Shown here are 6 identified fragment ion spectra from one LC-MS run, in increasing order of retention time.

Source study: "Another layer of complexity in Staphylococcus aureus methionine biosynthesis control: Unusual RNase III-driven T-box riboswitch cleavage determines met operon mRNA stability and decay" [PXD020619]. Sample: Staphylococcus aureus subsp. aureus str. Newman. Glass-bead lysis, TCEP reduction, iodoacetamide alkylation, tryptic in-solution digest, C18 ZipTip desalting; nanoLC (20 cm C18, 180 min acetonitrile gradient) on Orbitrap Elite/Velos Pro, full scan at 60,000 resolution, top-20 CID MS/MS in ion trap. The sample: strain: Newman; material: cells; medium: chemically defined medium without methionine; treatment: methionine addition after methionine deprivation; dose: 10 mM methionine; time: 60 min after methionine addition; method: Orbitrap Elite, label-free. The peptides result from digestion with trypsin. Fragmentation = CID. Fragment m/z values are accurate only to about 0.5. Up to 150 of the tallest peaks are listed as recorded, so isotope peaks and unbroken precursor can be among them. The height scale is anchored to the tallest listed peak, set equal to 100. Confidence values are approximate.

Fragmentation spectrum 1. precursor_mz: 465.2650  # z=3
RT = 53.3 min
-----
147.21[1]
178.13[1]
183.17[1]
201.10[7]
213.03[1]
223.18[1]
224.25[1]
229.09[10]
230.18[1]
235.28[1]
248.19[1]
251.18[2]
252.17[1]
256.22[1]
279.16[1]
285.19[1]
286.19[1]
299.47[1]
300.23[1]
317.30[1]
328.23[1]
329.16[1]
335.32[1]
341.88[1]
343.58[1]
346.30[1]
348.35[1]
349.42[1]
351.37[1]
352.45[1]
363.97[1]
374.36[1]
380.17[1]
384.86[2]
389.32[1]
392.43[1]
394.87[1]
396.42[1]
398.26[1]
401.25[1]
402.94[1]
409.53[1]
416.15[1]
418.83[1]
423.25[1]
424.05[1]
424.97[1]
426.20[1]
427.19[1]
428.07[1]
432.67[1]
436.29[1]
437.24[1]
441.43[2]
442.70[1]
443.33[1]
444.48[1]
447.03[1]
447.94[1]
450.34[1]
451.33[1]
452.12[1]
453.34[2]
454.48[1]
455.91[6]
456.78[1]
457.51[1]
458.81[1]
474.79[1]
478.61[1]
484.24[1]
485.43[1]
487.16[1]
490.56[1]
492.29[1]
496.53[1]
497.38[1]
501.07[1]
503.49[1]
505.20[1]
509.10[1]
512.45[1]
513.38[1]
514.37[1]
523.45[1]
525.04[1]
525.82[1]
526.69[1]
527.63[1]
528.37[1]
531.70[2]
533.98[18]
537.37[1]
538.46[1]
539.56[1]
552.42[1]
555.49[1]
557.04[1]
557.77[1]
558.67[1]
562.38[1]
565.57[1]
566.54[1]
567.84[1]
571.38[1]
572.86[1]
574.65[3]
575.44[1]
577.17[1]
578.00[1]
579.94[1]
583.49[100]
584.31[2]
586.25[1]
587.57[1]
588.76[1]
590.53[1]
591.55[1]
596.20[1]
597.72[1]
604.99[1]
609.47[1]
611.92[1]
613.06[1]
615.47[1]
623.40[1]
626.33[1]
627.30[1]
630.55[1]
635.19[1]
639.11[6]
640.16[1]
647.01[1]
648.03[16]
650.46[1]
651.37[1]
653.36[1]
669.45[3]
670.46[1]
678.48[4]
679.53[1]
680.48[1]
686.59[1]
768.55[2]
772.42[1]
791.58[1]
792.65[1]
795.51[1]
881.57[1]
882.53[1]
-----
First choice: VEVGQIVNTHGIK - secure, 99%
Formula: C61H104N18O19
Explained intensity: 65%
Backbone bonds with an ion: 4 of 12
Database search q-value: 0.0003
Precursor neutral mass: 1392.773 Da
Identified fragments: 201.10 is a2 | 229.09 is b2 | 533.98 is y10 2+ | 583.49 is y11 2+ | 639.11 is y12-H2O 2+ | 648.03 is y12 2+ | 669.45 is y6 | 670.46 is y6 M+1

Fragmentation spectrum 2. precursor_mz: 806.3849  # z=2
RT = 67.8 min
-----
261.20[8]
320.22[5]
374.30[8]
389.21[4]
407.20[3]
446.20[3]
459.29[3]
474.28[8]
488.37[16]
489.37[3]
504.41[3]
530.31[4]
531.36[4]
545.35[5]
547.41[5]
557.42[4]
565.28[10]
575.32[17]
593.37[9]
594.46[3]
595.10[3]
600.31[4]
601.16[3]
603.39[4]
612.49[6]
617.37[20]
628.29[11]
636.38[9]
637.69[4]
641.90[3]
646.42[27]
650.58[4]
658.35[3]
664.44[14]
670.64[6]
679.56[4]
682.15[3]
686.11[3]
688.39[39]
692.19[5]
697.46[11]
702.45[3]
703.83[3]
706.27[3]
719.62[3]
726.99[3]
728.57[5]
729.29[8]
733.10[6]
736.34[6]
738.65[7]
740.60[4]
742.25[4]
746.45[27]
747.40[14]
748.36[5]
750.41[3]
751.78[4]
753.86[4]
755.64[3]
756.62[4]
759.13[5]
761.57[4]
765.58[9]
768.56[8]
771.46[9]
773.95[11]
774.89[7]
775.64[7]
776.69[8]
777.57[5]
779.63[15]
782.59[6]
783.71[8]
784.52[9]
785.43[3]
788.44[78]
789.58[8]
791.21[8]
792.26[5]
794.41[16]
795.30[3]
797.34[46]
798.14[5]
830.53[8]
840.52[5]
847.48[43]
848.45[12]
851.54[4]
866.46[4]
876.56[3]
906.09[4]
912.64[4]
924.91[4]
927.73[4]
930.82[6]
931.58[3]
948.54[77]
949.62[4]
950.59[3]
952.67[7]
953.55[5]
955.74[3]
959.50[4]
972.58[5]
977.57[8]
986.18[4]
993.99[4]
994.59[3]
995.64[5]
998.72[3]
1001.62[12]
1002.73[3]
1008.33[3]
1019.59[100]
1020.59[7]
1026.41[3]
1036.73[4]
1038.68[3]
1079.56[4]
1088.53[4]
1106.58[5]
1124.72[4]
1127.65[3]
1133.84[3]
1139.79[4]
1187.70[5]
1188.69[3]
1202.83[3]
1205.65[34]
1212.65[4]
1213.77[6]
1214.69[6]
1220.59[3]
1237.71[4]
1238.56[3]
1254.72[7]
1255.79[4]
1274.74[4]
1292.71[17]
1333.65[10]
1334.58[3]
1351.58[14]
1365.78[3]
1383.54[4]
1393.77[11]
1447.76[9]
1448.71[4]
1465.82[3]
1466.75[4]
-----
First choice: FATSWATTEENLNK - secure, 99%
Formula: C71H106N18O25
Explained intensity: 51%
Backbone bonds with an ion: 12 of 13
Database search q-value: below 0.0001
Precursor neutral mass: 1610.755 Da
Identified fragments: 261.20 is y2 | 320.22 is b3 | 374.30 is y3 | 389.21 is b4-H2O | 407.20 is b4 | 488.37 is y4 | 489.37 is y4 M+1 | 565.28 is a5 | 575.32 is b5-H2O | 593.37 is b5 | 594.46 is b5 M+1 | 617.37 is y5 | 636.38 is a6 | 646.42 is b6-H2O | 664.44 is b6 | 688.39 is y12-H2O 2+ | 697.46 is y12 2+ | 746.45 is y6 | 765.58 is b7 | 797.34 is p-H2O 2+ | 847.48 is y7 | 866.46 is b8 | 948.54 is y8 | 949.62 is y8 M+1 | 977.57 is b9-H2O | 1001.62 is y9-H2O | 1002.73 is y9-H2O M+1 | 1019.59 is y9 | 1020.59 is y9 M+1 | 1106.58 is b10-H2O | 1205.65 is y10 | 1220.59 is b11-H2O | 1292.71 is y11 | 1333.65 is b12-H2O | 1351.58 is b12 | 1393.77 is y12 | 1447.76 is b13-H2O or y13-NH3 | 1465.82 is b13

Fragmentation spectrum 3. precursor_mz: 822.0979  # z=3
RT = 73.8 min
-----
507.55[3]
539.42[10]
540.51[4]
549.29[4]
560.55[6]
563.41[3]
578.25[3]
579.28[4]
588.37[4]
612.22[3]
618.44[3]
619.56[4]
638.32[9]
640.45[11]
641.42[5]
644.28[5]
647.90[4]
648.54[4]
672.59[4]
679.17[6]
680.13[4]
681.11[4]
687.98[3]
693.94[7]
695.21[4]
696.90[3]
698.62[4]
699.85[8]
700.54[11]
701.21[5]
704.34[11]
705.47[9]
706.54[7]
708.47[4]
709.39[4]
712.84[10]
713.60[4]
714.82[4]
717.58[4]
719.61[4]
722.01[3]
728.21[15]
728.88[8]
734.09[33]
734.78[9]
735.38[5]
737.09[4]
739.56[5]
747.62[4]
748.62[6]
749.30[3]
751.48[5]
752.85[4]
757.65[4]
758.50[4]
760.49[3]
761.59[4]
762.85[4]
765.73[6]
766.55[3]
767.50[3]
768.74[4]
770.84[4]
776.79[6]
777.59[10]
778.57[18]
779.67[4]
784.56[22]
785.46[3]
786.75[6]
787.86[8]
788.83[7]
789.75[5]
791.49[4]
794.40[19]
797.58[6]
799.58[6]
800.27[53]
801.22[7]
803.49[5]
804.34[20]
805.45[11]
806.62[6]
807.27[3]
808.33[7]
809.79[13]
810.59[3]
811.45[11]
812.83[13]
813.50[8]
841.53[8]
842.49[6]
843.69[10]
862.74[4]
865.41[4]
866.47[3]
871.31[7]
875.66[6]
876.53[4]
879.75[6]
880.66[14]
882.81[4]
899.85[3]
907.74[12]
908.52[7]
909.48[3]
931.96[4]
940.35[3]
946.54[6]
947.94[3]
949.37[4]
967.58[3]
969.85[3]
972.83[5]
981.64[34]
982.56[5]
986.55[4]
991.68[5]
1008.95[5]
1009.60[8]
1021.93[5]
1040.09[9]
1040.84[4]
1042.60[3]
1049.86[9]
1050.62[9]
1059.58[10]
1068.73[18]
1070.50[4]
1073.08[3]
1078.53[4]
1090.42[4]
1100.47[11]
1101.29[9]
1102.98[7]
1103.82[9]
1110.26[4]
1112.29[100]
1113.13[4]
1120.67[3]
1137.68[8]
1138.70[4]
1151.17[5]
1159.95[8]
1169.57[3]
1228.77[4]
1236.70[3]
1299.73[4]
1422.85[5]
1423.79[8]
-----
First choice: IKSGPFANQVGEVQEIETDKFK - secure, 99%
Formula: C110H174N28O36
Explained intensity: 20%
Backbone bonds with an ion: 10 of 21
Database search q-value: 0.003
Precursor neutral mass: 2463.272 Da
Identified fragments: 638.32 is y5 | 712.84 is y19 3+ | 728.21 is b14 2+ | 880.66 is y7 | 1009.60 is y8 | 1040.09 is y18 2+ | 1042.60 is b10 | 1059.58 is y19-H2O 2+ | 1068.73 is y19 2+ | 1112.29 is y20 2+ | 1137.68 is y9 | 1138.70 is y9 M+1 | 1159.95 is b21 2+ | 1236.70 is y10

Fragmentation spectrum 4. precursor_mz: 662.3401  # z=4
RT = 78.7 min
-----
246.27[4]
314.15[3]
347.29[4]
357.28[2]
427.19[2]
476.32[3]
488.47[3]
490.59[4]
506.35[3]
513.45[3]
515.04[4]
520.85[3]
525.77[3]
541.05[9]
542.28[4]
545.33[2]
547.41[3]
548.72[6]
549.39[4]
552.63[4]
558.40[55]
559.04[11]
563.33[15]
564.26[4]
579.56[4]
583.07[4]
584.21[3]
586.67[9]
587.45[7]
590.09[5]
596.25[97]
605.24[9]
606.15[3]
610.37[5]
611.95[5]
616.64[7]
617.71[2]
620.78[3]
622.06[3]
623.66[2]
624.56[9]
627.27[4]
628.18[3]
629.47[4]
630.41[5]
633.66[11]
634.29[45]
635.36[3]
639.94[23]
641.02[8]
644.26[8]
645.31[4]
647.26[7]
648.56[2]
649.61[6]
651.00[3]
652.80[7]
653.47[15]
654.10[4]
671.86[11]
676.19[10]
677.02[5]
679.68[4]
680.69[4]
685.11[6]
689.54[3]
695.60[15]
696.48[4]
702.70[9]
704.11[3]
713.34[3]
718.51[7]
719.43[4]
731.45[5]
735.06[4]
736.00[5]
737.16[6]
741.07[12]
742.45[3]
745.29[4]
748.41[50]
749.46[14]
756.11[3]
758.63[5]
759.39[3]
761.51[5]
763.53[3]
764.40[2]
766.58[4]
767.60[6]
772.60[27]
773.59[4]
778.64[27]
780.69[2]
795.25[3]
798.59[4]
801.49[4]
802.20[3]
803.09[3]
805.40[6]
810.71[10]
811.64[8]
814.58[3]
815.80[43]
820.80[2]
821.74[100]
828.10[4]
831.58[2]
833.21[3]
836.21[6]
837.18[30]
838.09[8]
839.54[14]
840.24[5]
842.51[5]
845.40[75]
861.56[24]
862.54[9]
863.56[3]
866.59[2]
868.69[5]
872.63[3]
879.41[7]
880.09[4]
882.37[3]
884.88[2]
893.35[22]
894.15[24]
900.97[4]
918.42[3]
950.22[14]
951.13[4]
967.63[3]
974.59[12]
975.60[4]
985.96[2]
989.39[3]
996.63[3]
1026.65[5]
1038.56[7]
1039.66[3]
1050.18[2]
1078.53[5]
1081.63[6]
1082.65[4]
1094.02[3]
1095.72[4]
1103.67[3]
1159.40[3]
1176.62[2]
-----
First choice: IAELDKQIDHDQHELLNASELSK - secure, 99%
Formula: C113H184N32O41
Explained intensity: 56%
Backbone bonds with an ion: 15 of 22
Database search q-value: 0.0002
Precursor neutral mass: 2645.331 Da
Identified fragments: 314.15 is b3 | 347.29 is y3 | 476.32 is y4 | 541.05 is y14 3+ | 558.40 is b14 3+ | 563.33 is y5 | 564.26 is y5 M+1 | 596.25 is b15 3+ | 633.66 is b16 3+ | 634.29 is y6 | 635.36 is y6 M+1 | 639.94 is b11 2+ | 653.47 is b6-NH3 | 671.86 is b17 3+ | 695.60 is b18 3+ or b12-NH3 2+ | 702.70 is y18 3+ | 741.07 is y19 3+ | 748.41 is y7 | 749.46 is y7 M+1 | 772.60 is b13 2+ | 778.64 is y20 3+ | 821.74 is y21 3+ | 837.18 is b14 2+ | 845.40 is y22 3+ | 861.56 is y8 | 862.54 is y8 M+1 | 893.35 is b15 2+ | 950.22 is b16 2+ | 974.59 is y9 | 975.60 is y9 M+1 | 1026.65 is b9 | 1103.67 is y10

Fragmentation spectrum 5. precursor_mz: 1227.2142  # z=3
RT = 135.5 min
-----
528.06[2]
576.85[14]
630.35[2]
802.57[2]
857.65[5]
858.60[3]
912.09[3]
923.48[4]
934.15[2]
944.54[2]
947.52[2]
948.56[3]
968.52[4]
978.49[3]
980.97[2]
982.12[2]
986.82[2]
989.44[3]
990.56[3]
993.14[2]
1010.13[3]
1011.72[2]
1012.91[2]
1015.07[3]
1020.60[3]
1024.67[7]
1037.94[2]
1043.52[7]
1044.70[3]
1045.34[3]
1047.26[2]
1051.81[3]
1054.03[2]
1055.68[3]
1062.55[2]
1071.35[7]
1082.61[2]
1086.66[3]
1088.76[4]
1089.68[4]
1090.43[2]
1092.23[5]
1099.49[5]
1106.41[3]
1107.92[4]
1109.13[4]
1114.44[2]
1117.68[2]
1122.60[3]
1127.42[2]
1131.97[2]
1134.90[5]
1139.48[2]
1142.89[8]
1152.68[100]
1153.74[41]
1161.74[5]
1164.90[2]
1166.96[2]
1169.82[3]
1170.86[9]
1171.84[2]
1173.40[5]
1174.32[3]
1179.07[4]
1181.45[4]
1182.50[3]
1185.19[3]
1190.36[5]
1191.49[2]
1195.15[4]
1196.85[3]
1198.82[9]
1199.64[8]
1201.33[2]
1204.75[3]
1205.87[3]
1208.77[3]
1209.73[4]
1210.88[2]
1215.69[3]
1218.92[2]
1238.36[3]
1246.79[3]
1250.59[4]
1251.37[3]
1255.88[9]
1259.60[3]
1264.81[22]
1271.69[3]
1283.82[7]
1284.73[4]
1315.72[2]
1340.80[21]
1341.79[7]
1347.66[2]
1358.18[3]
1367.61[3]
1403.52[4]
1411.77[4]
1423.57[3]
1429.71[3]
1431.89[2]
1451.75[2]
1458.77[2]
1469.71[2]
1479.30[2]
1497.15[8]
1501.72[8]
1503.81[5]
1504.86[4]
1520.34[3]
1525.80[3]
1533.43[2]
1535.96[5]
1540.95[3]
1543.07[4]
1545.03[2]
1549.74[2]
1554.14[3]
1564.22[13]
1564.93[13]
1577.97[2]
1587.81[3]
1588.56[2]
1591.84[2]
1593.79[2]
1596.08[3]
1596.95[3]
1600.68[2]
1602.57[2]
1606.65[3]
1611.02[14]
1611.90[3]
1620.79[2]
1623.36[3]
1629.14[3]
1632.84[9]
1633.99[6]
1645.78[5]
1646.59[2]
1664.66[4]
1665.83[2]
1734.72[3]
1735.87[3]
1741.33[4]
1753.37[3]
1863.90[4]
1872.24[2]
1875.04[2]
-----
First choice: AQGNDEAHEM[Oxidation]DEDYIEALEYGMPPTGGLGIGIDR - probable, 90%
Formula: C155H235N41O59S2
Explained intensity: 42%
Backbone bonds with an ion: 10 of 33
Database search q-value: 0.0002
Precursor neutral mass: 3678.621 Da
Identified fragments: 576.85 is y12 2+ | 630.35 is y6 | 1055.68 is y11 | 1099.49 is b10 | 1152.68 is y12 | 1153.74 is y12 M+1 | 1170.86 is b20 2+ | 1198.82 is b21 2+ | 1255.88 is b22-H2O 2+ or b22-NH3 2+ | 1264.81 is b22 2+ | 1283.82 is y13 | 1284.73 is y13 M+1 | 1340.80 is y14 | 1341.79 is y14 M+1 | 1503.81 is y15 | 1504.86 is y15 M+1 | 1611.02 is b30 2+ | 1632.84 is y16 | 1633.99 is y16 M+1 | 1734.72 is b15 | 1735.87 is b15 M+1

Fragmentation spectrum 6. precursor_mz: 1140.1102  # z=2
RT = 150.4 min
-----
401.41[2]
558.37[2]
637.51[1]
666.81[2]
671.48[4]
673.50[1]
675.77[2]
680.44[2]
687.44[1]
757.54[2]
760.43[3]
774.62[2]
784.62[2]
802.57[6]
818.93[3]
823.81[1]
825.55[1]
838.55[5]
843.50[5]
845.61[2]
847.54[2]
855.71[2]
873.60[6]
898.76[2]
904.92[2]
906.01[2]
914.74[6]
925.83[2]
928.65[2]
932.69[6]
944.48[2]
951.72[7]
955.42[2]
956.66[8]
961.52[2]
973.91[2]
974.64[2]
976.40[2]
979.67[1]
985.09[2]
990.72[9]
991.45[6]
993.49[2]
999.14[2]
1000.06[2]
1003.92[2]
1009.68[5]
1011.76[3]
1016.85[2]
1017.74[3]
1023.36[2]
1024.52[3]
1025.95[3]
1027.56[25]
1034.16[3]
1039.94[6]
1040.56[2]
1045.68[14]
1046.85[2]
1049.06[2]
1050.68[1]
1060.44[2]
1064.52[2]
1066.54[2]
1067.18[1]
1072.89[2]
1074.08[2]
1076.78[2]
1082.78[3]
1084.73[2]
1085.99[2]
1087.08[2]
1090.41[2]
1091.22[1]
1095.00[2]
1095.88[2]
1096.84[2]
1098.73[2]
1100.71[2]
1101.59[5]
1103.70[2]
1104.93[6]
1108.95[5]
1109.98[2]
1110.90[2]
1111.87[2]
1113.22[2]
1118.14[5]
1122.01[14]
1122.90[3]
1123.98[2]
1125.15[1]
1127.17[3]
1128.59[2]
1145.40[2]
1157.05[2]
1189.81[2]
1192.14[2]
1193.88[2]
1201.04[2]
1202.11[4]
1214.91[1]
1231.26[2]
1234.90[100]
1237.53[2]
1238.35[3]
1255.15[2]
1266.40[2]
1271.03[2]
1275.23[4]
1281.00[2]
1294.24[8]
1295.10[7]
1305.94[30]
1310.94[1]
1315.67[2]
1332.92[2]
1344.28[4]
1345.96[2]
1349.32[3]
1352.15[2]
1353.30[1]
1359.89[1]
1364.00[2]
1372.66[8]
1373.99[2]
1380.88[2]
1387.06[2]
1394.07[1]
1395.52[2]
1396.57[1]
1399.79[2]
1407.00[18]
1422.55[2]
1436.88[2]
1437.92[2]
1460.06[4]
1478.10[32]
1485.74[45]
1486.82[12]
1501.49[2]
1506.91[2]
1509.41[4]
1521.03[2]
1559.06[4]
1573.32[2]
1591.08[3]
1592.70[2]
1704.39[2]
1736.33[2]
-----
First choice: EFGIELIATAPSVIYQC[Carbamidomethyl]VLR - probable, 90%
Formula: C104H167N25O30S
Explained intensity: 41%
Backbone bonds with an ion: 7 of 19
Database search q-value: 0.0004
Precursor neutral mass: 2278.206 Da
Identified fragments: 558.37 is b5-H2O | 671.48 is b6-H2O | 784.62 is b7-H2O | 802.57 is b7 | 838.55 is y6 | 855.71 is b8-H2O | 873.60 is b8 | 951.72 is y7 | 956.66 is b9-H2O | 974.64 is b9 | 1027.56 is b10-H2O | 1045.68 is b10 | 1046.85 is b10 M+1 | 1234.90 is y10 | 1305.94 is y11 | 1407.00 is y12 | 1460.06 is y13-H2O | 1478.10 is y13 | 1591.08 is y14